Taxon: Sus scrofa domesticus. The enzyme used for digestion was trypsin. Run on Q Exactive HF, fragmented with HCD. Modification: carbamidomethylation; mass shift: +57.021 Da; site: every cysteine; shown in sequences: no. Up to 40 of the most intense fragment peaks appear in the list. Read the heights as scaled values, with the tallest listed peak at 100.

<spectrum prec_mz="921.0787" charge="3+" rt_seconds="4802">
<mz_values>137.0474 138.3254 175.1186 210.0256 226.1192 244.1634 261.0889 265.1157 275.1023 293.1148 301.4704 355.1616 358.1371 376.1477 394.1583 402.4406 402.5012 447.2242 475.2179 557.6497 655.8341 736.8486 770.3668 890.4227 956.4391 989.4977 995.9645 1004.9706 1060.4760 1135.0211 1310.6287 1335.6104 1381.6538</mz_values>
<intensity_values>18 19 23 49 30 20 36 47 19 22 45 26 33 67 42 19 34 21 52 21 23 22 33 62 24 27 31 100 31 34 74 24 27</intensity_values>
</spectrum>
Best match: EYTVMEPEQDGTAPSHVHTYQWR - 99%
Modified residues: none
Theoretical neutral mass: 2760.2238 Da
Cleavages seen: 11 of 22
Neutral mass: 2760.214 Da
Residues the ladder does not order: E1-Y2, M5-E6, E8-D10, G11-T12, P14-H16, H18-W22
Assigned peaks:
175.1186  y1
890.4227  y6
989.4977  y7
1310.6287  y10
655.8341  y10(2+)
1381.6538  y11
770.3668  y13(2+)
956.4391  y16(2+)
1004.9706  y17(2+)
1135.0211  y19(2+)
293.1148  b2
394.1583  b3
995.9645  y17-H2O(2+)
1060.4760  y18-H2O(2+)
275.1023  b2-H2O
376.1477  b3-H2O
475.2179  b4-H2O
265.1157  a2
261.0889  int(ME)
355.1616  int(PEQ)